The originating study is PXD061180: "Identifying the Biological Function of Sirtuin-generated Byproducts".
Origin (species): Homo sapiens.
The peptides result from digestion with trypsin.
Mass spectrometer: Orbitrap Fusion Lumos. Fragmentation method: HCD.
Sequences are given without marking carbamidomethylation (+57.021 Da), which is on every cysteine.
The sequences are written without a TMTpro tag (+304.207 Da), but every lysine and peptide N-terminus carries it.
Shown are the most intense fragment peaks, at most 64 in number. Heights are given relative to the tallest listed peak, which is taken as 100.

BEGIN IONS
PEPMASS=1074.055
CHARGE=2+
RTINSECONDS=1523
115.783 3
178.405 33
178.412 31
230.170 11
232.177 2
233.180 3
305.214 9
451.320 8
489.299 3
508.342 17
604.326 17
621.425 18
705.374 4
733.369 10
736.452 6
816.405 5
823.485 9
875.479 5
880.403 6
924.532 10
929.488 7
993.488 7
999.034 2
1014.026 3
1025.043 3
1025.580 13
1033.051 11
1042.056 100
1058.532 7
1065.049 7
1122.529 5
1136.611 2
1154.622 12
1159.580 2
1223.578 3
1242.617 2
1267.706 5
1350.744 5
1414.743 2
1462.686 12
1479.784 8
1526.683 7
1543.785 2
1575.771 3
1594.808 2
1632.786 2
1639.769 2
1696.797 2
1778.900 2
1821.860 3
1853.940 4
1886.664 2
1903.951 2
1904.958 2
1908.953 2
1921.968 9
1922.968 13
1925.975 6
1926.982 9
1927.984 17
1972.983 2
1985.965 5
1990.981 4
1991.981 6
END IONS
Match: PSDEM(+15.99)IETTSDLGK
Est. probability: 0.99
Modified residues: oxidation on M5
Chemical formula: C78[13C]14H153N17[15N]4O34S
Calculated mass: 2146.0961 Da
Species: Homo sapiens
Precursor neutral mass: 2146.095 Da
Peaks accounted for:
| m/z | ion |
|---|---|
| 305.214 | whole tag |
| 451.320 | y1 |
| 489.299 | b2 |
| 508.342 | y2 |
| 604.326 | b3 |
| 621.425 | y3 |
| 705.374 | a4 |
| 733.369 | b4 |
| 736.452 | y4 |
| 816.405 | b5-CH4SO |
| 823.485 | y5 |
| 880.403 | b5 |
| 924.532 | y6 |
| 929.488 | b6-CH4SO |
| 993.488 | b6 |
| 1025.580 | y7 |
| 1042.056 | parent-CH4SO(2+) |
| 1058.532 | b7-CH4SO |
| 1065.049 | parent-H2O(2+) |
| 1122.529 | b7 |
| 1136.611 | y8-H2O |
| 1154.622 | y8 |
| 1159.580 | b8-CH4SO |
| 1223.578 | b8 |
| 1267.706 | y9 |
| 1350.744 | y10-CH4SO |
| 1414.743 | y10 |
| 1462.686 | b11-CH4SO |
| 1479.784 | y11-CH4SO |
| 1526.683 | b11 |
| 1543.785 | y11 |
| 1575.771 | b12-CH4SO |
| 1594.808 | y12-CH4SO |
| 1632.786 | b13-CH4SO |
| 1639.769 | b12 |
| 1696.797 | b13 |